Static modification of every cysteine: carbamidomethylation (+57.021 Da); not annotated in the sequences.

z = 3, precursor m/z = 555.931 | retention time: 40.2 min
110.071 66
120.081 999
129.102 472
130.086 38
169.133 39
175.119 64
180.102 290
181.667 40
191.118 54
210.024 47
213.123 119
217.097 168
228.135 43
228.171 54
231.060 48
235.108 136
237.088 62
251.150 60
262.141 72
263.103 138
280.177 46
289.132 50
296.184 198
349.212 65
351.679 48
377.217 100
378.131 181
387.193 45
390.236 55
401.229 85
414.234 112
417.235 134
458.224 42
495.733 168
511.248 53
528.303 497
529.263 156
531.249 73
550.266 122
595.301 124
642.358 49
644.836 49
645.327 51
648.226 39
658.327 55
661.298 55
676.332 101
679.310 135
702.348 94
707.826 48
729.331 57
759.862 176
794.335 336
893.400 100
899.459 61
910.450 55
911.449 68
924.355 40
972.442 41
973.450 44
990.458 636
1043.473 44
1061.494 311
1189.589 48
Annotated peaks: 120.081 [F immonium] | 129.102 [y1-H2O] | 130.086 [y1-NH3] | 228.171 [VK internal] | 231.060 [DD internal] | 235.108 [a2] | 262.141 [y2] | 263.103 [b2] | 289.132 [CK internal] | 378.131 [b3] | 387.193 [b7^2+] | 390.236 [y3] | 414.234 [DVKA internal] | 458.224 [DDVK internal] | 495.733 [y8^2+] | 531.249 [y9^2+] | 550.266 [y4] | 595.301 [y10^2+] | 644.836 [y11^2+] | 658.327 [b6-H2O] | 661.298 [y5-H2O] | 676.332 [b6] | 679.310 [y5] | 702.348 [y12^2+] | 759.862 [y13^2+] | 794.335 [y6] | 893.400 [y7] | 972.442 [y8-H2O] | 973.450 [y8-H2O isotope] | 990.458 [y8] | 1061.494 [y9] | 1189.589 [y10]
Possible peptides:
* FDDVKAPVDECKDK | confident
Modified residues: only the fixed ones; Calculated mass: 1664.7716 Da; Bond coverage: 12 of 13; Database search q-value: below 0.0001; Protein match: DNA-directed RNA polymerase subunit beta (rpoB, P9WGY9); Position in protein: 112-125; Species: Mycobacterium tuberculosis; Observed mass: 1664.771 Da

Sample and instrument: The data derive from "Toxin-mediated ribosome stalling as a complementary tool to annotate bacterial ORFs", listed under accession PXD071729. Sample species: Mycobacterium tuberculosis H37Rv. The enzyme used for digestion was trypsin. Spectra were acquired on Orbitrap Eclipse.